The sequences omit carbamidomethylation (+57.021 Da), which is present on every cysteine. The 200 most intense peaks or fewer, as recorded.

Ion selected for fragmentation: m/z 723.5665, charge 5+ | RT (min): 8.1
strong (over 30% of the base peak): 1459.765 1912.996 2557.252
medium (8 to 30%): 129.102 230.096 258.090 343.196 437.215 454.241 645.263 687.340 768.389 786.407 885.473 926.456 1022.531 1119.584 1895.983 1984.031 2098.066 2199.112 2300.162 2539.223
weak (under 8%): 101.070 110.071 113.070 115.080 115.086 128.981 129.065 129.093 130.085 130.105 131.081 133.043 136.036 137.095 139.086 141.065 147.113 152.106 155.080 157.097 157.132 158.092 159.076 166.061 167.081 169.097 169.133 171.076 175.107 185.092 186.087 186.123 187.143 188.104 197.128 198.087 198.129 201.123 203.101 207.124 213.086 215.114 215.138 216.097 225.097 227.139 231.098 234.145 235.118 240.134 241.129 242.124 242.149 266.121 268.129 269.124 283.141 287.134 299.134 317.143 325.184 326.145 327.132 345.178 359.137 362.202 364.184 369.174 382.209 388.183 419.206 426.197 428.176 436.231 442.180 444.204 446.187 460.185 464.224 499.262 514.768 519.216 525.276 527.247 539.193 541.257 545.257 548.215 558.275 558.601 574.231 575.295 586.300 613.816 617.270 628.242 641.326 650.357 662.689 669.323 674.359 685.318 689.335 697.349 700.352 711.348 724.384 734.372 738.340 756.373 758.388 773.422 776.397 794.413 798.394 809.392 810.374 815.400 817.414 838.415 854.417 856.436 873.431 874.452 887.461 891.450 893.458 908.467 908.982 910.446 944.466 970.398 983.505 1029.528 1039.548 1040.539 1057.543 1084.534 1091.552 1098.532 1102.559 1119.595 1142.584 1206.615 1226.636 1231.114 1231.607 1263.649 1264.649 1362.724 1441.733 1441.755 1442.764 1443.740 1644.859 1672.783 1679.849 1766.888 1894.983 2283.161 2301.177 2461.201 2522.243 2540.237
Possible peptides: {"GALTGGTEVSALPCTTNAPGNGKPVGSPHVVTSHQSK": "confident"}
Elemental formula: C152H249N47O53S
Precursor error: +0.2 ppm
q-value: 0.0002
Measured neutral mass: 3612.796 Da
Order not fixed by the main ion series: G1-A2, G5-E8, P13-C14, G20-N21, G22-K23, V30-T32
Fragment matches:
m/z 101.070: a2
m/z 110.071: Imm-H
m/z 129.065: b2
m/z 129.102: y1-H2O
m/z 130.085: y1-NH3
m/z 130.105: y1-H2O M+1
m/z 131.081: int. TG-CO
m/z 133.043: Imm-C(cam)
m/z 141.065: int. TG-H2O
m/z 147.113: y1
m/z 155.080: int. PG
m/z 157.097: int. VG
m/z 158.092: int. NA-CO
m/z 159.076: int. TG
m/z 167.081: int. SP-H2O
m/z 169.097: int. AP
m/z 169.133: int. PV-CO
m/z 175.107: int. TT-CO
m/z 185.092: int. SP
m/z 186.087: int. NA
m/z 186.123: int. GK
m/z 187.143: int. LT-CO
m/z 188.104: int. TN-CO
m/z 197.128: int. PV
m/z 198.087: int. TN-H2O
m/z 198.129: int. PV M+1
m/z 201.123: int. VT
m/z 203.101: int. TT
m/z 207.124: int. PH-CO
m/z 213.086: int. TE-H2O
m/z 215.138: int. LT
m/z 216.097: int. TN
m/z 225.097: int. SH
m/z 230.096: int. PC-CO
m/z 231.098: int. TE
m/z 234.145: y2
m/z 235.118: int. PH
m/z 241.129: y4-H2O++
m/z 242.149: b3
m/z 258.090: int. PC
m/z 269.124: int. PGN
m/z 283.141: int. NAP
m/z 287.134: int. TNA
m/z 299.134: int. TTN-H2O
m/z 317.143: int. TTN
m/z 325.184: b4-H2O
m/z 326.145: int. TSH
m/z 343.196: b4
m/z 345.178: y3-NH3
m/z 359.137: int. PCT
m/z 362.202: y3
m/z 382.209: b5-H2O
m/z 388.183: int. TTNA
m/z 454.241: int. PGNGK
m/z 460.185: int. PCTT
m/z 499.262: y4
m/z 574.231: int. PCTTN
m/z 575.295: int. PVGSPH
m/z 586.300: y5
m/z 645.263: int. PCTTNA
m/z 669.323: b8-H2O
m/z 687.340: b8
m/z 768.389: b9-H2O
m/z 786.407: b9
m/z 873.431: b10
m/z 885.473: y8
m/z 908.467: y18++
m/z 910.446: b29+++
m/z 926.456: b11-H2O
m/z 944.466: b11
m/z 983.505: y20-H2O++
m/z 1022.531: y9
m/z 1039.548: b12-H2O
m/z 1040.539: y21-H2O++
m/z 1057.543: b12
m/z 1091.552: y22-NH3++
m/z 1102.559: y10-NH3
m/z 1119.595: y10
m/z 1206.615: y11
m/z 1263.649: y12
m/z 1264.649: y12 M+1
m/z 1362.724: y13
m/z 1441.755: y14-H2O
m/z 1442.764: y14-H2O M+1
m/z 1459.765: y14
m/z 1644.859: y16
m/z 1894.983: y19-H2O
m/z 1895.983: y19-NH3
m/z 1912.996: y19
m/z 1984.031: y20
m/z 2098.066: y21
m/z 2199.112: y22
m/z 2283.161: y23-NH3
m/z 2300.162: y23
m/z 2301.177: y23 M+1
m/z 2539.223: y25-H2O
m/z 2540.237: y25-H2O M+1
m/z 2557.252: y25

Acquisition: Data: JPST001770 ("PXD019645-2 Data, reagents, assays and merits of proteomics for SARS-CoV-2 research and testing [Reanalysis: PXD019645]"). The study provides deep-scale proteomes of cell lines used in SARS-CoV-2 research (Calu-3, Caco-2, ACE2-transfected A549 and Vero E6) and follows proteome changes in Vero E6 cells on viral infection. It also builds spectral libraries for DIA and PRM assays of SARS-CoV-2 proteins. Digested with trypsin. Spectra were acquired on Orbitrap Fusion Lumos.